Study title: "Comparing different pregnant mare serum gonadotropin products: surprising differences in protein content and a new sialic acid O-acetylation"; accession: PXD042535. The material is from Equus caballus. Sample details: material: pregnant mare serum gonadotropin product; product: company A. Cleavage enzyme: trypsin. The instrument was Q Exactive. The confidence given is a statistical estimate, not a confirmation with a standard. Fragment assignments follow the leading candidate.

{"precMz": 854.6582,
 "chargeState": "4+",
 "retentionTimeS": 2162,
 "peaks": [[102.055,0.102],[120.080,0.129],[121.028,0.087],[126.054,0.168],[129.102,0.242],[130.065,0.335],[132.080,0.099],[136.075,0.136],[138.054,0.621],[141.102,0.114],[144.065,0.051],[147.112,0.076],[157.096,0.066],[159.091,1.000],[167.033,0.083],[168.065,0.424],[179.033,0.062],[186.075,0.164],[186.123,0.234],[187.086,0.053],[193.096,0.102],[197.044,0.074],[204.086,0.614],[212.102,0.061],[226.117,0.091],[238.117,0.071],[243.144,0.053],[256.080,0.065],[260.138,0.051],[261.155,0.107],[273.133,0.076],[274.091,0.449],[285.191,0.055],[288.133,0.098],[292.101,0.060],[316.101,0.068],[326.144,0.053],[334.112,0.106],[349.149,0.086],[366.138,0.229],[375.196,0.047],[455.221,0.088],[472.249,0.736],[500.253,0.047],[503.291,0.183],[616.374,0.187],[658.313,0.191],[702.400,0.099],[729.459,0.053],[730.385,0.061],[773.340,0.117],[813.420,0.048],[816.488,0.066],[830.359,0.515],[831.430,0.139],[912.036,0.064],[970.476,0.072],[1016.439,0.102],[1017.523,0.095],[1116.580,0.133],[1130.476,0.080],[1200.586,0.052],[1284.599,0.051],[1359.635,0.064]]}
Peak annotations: 147.112 y1 +K, 261.155 y2 +N, 375.196 y3 +N, 472.249 y4 +P, 658.313 y6 +GE, 773.340 y7 +D, 830.359 y8 +G, 1016.439 y9 +W, 1130.476 y10 +N, 186.123 b1 +[Carbamidomethyl]-K, 285.191 b2 +V, 730.385 b6, 831.430 b7 +T, 1116.580 b9 +WV, 1200.586 b21^2, 129.102 y1-H2O, 243.144 y2-H2O, 455.221 y4-NH3, 813.420 b7-H2O, 500.253 b8-H2O^2, 326.144 internal PNN, 102.055 Imm-E, 159.091 Imm-W
Plausible peptides:
* [Carbamidomethyl]-KVGTTWTWVGTNKPLTEEAENWGDGEPNNK (uncertain, 60%)
* K[Carbamidomethyl]VGTTWTWVGTNKPLTEEAENWGDGEPNNK (outside chance, 30%)
The site of the modification is ambiguous.
From protein: Selectin L (SELL, F7E0Z9)
Organism: Equus caballus